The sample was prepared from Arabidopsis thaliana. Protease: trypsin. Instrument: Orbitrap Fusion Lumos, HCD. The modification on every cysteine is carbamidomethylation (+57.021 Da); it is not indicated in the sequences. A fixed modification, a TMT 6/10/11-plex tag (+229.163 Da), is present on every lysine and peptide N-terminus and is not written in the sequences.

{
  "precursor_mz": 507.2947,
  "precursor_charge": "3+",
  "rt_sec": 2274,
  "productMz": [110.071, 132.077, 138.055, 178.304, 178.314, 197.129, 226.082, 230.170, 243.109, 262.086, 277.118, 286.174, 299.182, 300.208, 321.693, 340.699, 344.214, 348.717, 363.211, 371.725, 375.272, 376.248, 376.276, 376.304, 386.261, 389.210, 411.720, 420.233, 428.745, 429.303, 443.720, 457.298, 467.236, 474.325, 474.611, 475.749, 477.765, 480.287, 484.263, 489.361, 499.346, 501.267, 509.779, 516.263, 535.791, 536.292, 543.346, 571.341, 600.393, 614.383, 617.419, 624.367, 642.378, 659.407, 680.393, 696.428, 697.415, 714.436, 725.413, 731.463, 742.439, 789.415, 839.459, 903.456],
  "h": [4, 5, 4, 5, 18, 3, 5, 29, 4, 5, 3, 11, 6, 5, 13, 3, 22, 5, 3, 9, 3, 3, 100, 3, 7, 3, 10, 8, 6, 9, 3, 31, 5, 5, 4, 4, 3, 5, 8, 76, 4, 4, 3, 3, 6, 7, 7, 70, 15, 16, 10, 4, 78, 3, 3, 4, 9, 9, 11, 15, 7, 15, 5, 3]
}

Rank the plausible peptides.
NLNAM(+15.99)NQLK (0.99)

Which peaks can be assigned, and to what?
- 230.170: whole tag
- 243.109: NQ internal
- 262.086: M(+15.99)N internal
- 344.214: b1
- 376.276: y1
- 429.303: a2
- 457.298: b2
- 489.361: y2
- 543.346: a3
- 571.341: b3
- 600.393: y3-NH3
- 614.383: a4
- 617.419: y3
- 624.367: b4-H2O
- 642.378: b4
- 714.436: y4-NH3
- 725.413: b5-CH4SO
- 731.463: y4
- 789.415: b5
- 839.459: b6-CH4SO
- 903.456: b6

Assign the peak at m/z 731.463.
You are looking at y4 at m/z 731.463, which corresponds to the last 4 residues (NQLK), charge 1+.

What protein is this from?
Fructose-bisphosphate aldolase 6, cytosolic (FBA6, Q9SJQ9), residues 277 to 285; number of other genes with the same peptide: 3.